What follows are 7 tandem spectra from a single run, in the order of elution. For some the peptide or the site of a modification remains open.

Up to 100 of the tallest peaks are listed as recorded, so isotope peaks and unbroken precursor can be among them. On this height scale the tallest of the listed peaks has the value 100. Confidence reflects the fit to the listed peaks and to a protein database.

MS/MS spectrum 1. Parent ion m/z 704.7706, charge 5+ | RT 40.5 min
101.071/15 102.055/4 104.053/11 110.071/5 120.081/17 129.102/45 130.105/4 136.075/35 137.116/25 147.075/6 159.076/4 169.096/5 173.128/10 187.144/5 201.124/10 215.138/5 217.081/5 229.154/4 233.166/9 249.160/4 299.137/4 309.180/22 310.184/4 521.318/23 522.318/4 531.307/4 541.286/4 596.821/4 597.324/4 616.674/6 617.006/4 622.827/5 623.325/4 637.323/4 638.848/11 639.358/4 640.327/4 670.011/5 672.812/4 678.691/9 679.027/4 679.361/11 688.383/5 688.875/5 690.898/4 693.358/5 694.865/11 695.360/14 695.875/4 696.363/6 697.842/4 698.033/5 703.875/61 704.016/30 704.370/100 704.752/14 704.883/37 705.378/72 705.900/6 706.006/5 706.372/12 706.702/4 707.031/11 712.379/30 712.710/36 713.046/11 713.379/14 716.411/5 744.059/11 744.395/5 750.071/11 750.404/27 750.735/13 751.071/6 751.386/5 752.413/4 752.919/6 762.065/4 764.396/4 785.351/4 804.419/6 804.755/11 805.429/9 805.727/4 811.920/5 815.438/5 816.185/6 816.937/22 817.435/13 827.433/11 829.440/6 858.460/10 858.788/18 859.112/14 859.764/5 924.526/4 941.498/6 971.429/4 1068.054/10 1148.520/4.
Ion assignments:
638.848  y11 2+
688.383  y12 2+
752.413  y13 2+
816.937  y14 2+
924.526  y16 2+
616.674  y16 3+
678.691  y18 3+
1068.054  y19 2+
712.379  y19 3+
750.071  y20 3+
804.419  y21 3+
858.788  y22 3+
693.358  b11 2+
129.102  y1-H2O
101.071  Q immonium
102.055  E immonium
104.053  M immonium
120.081  F immonium
136.075  Y immonium
130.105  y1-H2O 13C
617.006  y16 3+ 13C
679.027  y18 3+ 13C
712.710  y19 3+ 13C
713.046  y19 3+ 13C2
713.379  y19 3+ 13C3
750.404  y20 3+ 13C
750.735  y20 3+ 13C2
751.071  y20 3+ 13C3
752.919  y13 2+ 13C
804.755  y21 3+ 13C
817.435  y14 2+ 13C
Interpretation: MKETQKSIYYITGESKEQVANSAFVERVRK (prob. 0.90)
Precursor error: -0.7 ppm
Backbone bonds with an ion: 10 of 29
From protein: Heat shock protein HSP 90-beta (HSP90AB1, P08238)

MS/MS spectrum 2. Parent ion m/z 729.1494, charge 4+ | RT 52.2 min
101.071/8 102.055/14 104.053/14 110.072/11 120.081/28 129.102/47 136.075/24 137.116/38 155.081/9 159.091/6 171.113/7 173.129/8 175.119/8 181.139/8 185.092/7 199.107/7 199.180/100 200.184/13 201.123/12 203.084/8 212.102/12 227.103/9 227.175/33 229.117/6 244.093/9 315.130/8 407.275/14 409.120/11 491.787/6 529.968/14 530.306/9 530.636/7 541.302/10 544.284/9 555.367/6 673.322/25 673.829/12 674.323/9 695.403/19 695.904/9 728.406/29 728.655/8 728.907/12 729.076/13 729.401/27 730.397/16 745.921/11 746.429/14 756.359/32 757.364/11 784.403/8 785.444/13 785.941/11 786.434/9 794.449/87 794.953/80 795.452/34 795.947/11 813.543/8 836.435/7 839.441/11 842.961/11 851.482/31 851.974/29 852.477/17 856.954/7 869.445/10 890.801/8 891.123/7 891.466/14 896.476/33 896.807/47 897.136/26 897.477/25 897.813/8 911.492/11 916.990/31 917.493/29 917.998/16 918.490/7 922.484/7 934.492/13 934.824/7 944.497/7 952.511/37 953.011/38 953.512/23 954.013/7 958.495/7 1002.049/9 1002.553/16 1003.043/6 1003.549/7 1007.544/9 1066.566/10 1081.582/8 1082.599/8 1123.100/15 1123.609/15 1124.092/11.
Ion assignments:
175.119  y1
813.543  y7
407.275  y7 2+
695.403  y12 2+
745.921  y13 2+
794.449  y14 2+
529.968  y14 3+
851.482  y15 2+
916.990  y16 2+
952.511  y17 2+
1002.049  y18 2+
1123.100  y20 2+
896.476  y25 3+
227.175  b2
541.302  b6
911.492  b9
1081.582  b11
785.444  y14-H2O 2+
842.961  y15-NH3 2+
199.180  a2
171.113  int IG
173.129  int TV-CO
199.107  int PT
201.123  int TV
203.084  int AM
212.102  int NP
244.093  int GDA
315.130  int GDAA
101.071  Q immonium
104.053  M immonium
120.081  F immonium
200.184  a2 13C
530.306  y14 3+ 13C
530.636  y14 3+ 13C2
695.904  y12 2+ 13C
746.429  y13 2+ 13C
785.941  y14-H2O 2+ 13C
794.953  y14 2+ 13C
795.452  y14 2+ 13C2
795.947  y14 2+ 13C3
896.807  y25 3+ 13C
897.136  y25 3+ 13C2
897.477  y25 3+ 13C3
917.493  y16 2+ 13C
917.998  y16 2+ 13C2
953.011  y17 2+ 13C
953.512  y17 2+ 13C2
954.013  y17 2+ 13C3
1002.553  y18 2+ 13C
1123.609  y20 2+ 13C
Interpretation: LIGDAAKNQVAMNPTNTVFDAKRLIGR (prob. 0.99)
Precursor error: +1.0 ppm
Backbone bonds with an ion: 12 of 26
From protein: Heat shock cognate 71 kDa protein (HSPA8, P11142)

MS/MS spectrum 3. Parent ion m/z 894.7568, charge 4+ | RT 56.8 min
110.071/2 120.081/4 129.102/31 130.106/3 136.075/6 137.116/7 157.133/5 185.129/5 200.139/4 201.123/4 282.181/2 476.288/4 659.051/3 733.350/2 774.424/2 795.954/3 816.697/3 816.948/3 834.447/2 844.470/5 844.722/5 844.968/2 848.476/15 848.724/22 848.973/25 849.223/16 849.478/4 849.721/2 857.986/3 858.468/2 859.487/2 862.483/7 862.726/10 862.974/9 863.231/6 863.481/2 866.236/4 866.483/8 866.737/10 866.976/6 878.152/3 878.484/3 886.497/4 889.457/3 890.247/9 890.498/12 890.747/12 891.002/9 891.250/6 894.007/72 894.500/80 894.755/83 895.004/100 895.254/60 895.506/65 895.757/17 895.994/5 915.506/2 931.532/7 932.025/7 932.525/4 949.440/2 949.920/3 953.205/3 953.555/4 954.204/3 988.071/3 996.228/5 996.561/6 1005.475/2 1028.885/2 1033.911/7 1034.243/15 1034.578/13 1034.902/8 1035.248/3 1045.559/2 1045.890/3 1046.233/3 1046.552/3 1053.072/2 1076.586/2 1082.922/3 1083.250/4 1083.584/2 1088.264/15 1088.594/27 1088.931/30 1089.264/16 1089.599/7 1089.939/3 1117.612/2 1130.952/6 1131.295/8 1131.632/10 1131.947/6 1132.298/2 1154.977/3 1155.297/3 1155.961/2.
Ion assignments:
859.487  y15 2+
931.532  y17 2+
988.071  y18 2+
659.051  y18 3+
915.506  y24 3+
953.205  y25 3+
1033.911  y27 3+
1088.264  y28 3+
1130.952  y29 3+
866.236  y30 4+
185.129  b2
476.288  b4
129.102  y1-H2O
200.139  y2-H2O
201.123  y2-NH3
848.476  b14-H2O 2+
848.973  b14-NH3 2+
157.133  a2
890.247  precursor-NH3 4+
894.500  precursor 4+
282.181  int PLA
120.081  F immonium
136.075  Y immonium
130.106  y1-H2O 13C
849.478  b14-NH3 2+ 13C
866.483  y30 4+ 13C
866.737  y30 4+ 13C2
890.498  precursor-NH3 4+ 13C
890.747  precursor-NH3 4+ 13C2
891.002  precursor-NH3 4+ 13C3
894.755  precursor 4+ 13C
895.004  precursor 4+ 13C2
895.254  precursor 4+ 13C3
1034.243  y27 3+ 13C
1034.578  y27 3+ 13C2
1088.594  y28 3+ 13C
1088.931  y28 3+ 13C2
1089.264  y28 3+ 13C3
1131.295  y29 3+ 13C
1131.632  y29 3+ 13C2
Interpretation: LAKYNQLLRIEEELGSKAKFAGRNFRNPLAK with an M+1 precursor (prob. 0.90)
Backbone bonds with an ion: 9 of 30
From protein: Alpha-enolase (ENO1, P06733)

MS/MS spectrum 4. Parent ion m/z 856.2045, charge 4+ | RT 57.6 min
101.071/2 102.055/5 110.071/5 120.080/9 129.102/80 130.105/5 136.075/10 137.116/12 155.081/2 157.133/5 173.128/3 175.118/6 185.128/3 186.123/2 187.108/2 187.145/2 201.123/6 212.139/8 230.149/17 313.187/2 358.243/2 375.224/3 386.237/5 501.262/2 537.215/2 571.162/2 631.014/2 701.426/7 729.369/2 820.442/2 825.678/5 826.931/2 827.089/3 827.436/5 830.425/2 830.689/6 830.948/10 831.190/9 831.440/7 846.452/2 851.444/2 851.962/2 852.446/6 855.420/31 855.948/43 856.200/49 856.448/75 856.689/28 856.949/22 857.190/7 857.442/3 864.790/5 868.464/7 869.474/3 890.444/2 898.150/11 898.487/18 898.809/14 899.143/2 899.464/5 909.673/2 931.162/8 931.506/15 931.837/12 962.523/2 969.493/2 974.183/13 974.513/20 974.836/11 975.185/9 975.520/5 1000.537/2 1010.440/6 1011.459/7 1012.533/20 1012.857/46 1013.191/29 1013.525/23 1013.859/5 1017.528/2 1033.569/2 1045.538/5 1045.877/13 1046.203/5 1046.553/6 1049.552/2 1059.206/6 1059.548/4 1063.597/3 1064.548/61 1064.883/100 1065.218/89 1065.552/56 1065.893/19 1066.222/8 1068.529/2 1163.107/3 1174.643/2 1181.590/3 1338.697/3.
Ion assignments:
175.118  y1
868.464  y7
969.493  y16 2+
898.150  y23 3+
931.162  y24 3+
974.183  y25 3+
1012.533  y26 3+
1045.538  y27 3+
1064.548  y28 3+
830.689  y29 4+
230.149  b2
386.237  b4
501.262  b5
729.369  b7
830.425  b8
1181.590  y20-NH3 2+
212.139  b2-H2O
358.243  a4
851.444  precursor-H2O 4+
855.948  precursor 4+
101.071  Q immonium
102.055  E immonium
120.080  F immonium
136.075  Y immonium
856.200  precursor 4+ 13C
856.448  precursor 4+ 13C2
869.474  y7 13C
898.487  y23 3+ 13C
974.513  y25 3+ 13C
1045.877  y27 3+ 13C
1046.203  y27 3+ 13C2
1064.883  y28 3+ 13C
1065.218  y28 3+ 13C2
1065.552  y28 3+ 13C3
Interpretation: TKGVDEVTIVNILTNRSNAQRQDIAFAYQR with an M+1 precursor (prob. 0.90)
Backbone bonds with an ion: 11 of 29
From protein: Annexin A2 (ANXA2, P07355)

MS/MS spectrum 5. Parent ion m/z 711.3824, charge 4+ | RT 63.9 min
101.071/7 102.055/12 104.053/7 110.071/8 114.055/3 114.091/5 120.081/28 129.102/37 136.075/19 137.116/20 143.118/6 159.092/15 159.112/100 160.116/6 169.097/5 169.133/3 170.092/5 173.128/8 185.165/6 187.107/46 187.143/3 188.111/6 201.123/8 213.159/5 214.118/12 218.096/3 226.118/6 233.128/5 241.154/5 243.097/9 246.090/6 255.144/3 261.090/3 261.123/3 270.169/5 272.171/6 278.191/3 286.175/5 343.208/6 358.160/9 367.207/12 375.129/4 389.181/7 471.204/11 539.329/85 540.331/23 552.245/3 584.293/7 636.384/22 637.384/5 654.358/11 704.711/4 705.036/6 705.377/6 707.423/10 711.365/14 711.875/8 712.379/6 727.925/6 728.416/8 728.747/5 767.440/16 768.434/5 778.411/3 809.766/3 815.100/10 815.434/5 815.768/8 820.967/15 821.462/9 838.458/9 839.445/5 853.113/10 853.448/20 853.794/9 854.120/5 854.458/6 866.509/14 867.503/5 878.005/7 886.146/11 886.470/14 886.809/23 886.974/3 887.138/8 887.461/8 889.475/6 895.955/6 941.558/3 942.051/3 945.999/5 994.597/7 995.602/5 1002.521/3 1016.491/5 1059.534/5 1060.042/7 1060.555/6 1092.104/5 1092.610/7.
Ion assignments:
272.171  y2
343.208  y3
539.329  y5
270.169  y5 2+
654.358  y6
767.440  y7
866.509  y8
994.597  y9
727.925  y13 2+
820.967  y14 2+
941.558  y16 2+
1092.104  y18 2+
728.416  y18 3+
815.100  y20 3+
853.113  y21 3+
886.146  y22 3+
187.107  b2
286.175  b3
255.144  y2-NH3
169.097  b2-H2O
159.112  a2
185.165  int VI-CO
213.159  int VI
214.118  int VN
218.096  int NM-CO
246.090  int NM
261.090  int ME
102.055  E immonium
104.053  M immonium
120.081  F immonium
159.092  W immonium
160.116  a2 13C
188.111  b2 13C
540.331  y5 13C
728.747  y18 3+ 13C
815.434  y20 3+ 13C
815.768  y20 3+ 13C2
821.462  y14 2+ 13C
853.448  y21 3+ 13C
995.602  y9 13C
1092.610  y18 2+ 13C
Interpretation: SVVNMEWDKIWAFNKKVIDPVAPR (prob. 0.99)
Precursor error: +0.2 ppm
Backbone bonds with an ion: 14 of 23
From protein: Bifunctional glutamate/proline--tRNA ligase (EPRS1, P07814)

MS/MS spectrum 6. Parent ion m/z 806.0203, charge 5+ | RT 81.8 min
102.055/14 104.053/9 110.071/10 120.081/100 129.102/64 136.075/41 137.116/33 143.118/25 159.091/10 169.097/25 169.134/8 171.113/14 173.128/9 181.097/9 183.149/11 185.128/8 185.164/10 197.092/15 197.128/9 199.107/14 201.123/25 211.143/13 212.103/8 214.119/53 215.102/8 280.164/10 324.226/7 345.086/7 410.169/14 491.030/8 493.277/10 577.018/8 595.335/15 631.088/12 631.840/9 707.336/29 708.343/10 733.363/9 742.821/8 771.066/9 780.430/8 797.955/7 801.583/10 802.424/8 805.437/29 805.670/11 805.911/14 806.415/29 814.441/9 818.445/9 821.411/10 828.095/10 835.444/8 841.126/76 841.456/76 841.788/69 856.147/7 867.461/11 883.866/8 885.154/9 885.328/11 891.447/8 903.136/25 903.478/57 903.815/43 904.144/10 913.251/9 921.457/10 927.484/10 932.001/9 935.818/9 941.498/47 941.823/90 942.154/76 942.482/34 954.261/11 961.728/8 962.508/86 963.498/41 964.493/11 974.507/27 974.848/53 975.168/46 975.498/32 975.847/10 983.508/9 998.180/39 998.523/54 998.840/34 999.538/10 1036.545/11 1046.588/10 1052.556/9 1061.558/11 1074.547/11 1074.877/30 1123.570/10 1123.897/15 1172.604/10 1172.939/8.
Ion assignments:
962.508  y8
1061.558  y9
595.335  y10 2+
818.445  y14 2+
771.066  y20 3+
841.126  y22 3+
903.136  y24 3+
941.498  y25 3+
974.507  y26 3+
998.180  y27 3+
214.119  b2
197.092  b2-NH3
493.277  b5-H2O
802.424  precursor-NH3 5+
410.169  int FFD
707.336  int PTVFFD
102.055  E immonium
120.081  F immonium
708.343  int PTVFFD 13C
841.456  y22 3+ 13C
841.788  y22 3+ 13C2
903.478  y24 3+ 13C
903.815  y24 3+ 13C2
904.144  y24 3+ 13C3
974.848  y26 3+ 13C
998.523  y27 3+ 13C
Interpretation: VNPTVFFDIAVDGEPLGRVSFELFADKVPKTAENFR with an M+1 precursor (prob. 0.90)
Backbone bonds with an ion: 11 of 35
From protein: Peptidyl-prolyl cis-trans isomerase A (PPIA, P62937)

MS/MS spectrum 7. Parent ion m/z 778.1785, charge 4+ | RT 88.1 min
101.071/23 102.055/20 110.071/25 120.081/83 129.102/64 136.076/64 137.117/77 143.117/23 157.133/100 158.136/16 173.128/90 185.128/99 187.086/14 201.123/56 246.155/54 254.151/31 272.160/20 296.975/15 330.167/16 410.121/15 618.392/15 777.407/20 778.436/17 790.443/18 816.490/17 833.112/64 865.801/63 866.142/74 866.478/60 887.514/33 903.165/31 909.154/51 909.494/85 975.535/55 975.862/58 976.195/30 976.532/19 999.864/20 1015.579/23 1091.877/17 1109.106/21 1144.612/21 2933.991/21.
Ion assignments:
246.155  y2
816.490  y7
887.514  y8
1015.579  y9
865.801  y23 3+
975.535  y26 3+
185.128  b2
272.160  b3
254.151  b3-H2O
157.133  a2
330.167  int SLE
101.071  Q immonium
102.055  E immonium
158.136  a2 13C
866.142  y23 3+ 13C
866.478  y23 3+ 13C2
975.862  y26 3+ 13C
976.195  y26 3+ 13C2
976.532  y26 3+ 13C3
Interpretation: IASLEVENQSLRGVVQELQQAISKLEAR with an M+1 precursor (prob. 0.55); alternatively IASLEVENQSLRGVVQELQ[+0.9840]QAISKLEAR (prob. 0.20)
The extra dalton could be deamidation or an isotope peak.

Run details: Origin (species): Homo sapiens. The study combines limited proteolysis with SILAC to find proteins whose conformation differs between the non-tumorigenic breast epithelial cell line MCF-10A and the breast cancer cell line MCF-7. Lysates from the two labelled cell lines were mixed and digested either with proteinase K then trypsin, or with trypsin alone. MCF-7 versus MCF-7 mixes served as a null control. The sample: material: cell lysate; method: SILAC, Q Exactive; silac pair: MCF-10A vs MCF-7. Proteins were cut into peptides with trypsin. Fragmented using HCD.